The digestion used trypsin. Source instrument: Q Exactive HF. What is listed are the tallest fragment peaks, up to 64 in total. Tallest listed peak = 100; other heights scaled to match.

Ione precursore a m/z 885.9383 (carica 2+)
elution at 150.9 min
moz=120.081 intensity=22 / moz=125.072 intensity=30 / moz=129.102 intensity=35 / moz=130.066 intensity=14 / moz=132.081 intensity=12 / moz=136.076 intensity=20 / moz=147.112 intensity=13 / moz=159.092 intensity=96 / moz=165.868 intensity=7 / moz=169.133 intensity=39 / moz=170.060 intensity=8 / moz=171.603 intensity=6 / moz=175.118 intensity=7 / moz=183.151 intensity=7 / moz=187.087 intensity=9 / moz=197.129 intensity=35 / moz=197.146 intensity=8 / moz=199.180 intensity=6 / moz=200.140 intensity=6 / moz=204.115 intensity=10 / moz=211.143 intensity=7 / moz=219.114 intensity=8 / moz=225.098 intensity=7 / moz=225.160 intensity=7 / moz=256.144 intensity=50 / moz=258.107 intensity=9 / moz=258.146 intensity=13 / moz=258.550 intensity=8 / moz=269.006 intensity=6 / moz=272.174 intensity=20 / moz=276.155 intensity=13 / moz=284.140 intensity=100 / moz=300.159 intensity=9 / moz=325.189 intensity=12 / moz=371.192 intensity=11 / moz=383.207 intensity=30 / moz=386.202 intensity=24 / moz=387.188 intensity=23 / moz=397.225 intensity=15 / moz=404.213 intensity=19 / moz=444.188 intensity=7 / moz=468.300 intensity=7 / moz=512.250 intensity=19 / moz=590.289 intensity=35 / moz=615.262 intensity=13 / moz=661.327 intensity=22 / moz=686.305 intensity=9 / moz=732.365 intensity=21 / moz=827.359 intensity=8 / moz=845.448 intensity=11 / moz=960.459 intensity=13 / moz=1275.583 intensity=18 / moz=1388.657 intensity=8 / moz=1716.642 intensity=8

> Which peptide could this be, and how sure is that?
VPWIDEADLAAWQEK
Est. probability: 99%

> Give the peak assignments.
129.10 = y1-H2O+, 147.11 = y1+, 159.09 = Imm-W, 169.13 = a2+, 197.13 = b2+, 256.14 = internal PW-CO, 258.11 = internal QE, 258.15 = y2-H2O+, 276.16 = y2+, 284.14 = internal PW, 371.19 = internal ADLA, 383.21 = b3+, 386.20 = y3-H2O+, 387.19 = y3-NH3+, 397.23 = internal PWI, 404.21 = y3+, 444.19 = internal WQE, 512.25 = internal PWID, 590.29 = y4+, 661.33 = y5+, 732.37 = y6+, 845.45 = y7+, 1275.58 = y11+, 1388.66 = y12+